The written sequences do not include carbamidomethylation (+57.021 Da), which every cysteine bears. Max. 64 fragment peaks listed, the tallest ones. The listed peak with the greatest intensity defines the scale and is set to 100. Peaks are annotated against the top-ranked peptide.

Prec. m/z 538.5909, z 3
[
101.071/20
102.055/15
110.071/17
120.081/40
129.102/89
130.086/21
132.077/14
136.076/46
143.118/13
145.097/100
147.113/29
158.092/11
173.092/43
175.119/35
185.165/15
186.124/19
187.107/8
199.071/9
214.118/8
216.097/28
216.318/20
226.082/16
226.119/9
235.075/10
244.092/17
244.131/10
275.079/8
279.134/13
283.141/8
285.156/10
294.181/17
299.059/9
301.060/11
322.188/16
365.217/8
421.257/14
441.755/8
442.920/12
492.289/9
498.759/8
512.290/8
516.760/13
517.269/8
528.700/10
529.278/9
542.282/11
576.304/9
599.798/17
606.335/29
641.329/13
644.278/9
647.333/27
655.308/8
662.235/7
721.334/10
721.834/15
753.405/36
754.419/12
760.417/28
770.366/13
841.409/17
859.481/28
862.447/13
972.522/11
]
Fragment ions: 175.119 y1 +R, 322.188 y2 +F, 421.257 y3 +V, 492.289 y4 +A, 606.335 y5 +N, 753.405 y6 +F, 542.282 y9++ +SDK, 599.798 y10++ +D, 721.334 y12++ +NE, 173.092 b2 +TA, 158.092 y1-NH3, 655.308 y11-H2O++, 145.097 a2, 285.156 int NAV, 102.055 Imm-E, 120.081 Imm-F, 721.834 y12++ 13C
Suggested sequence: TANEDSDKFNAVFR
Estimated probability: 99%
Modifications: none; Mass error: +1.7 ppm; Bond coverage: 9 of 13; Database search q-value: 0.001; Species: Anncaliia algerae; Order taken from the database: T1-A2, N3-E4, S6-K8

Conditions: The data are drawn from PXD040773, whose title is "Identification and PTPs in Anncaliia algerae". The sample was obtained from Anncaliia algerae. Conditions of this sample: material: purified polar tubes from germinated spores; extract: 2.5% SDS extract. The proteins had been digested by trypsin. Instrument: Q Exactive HF, HCD.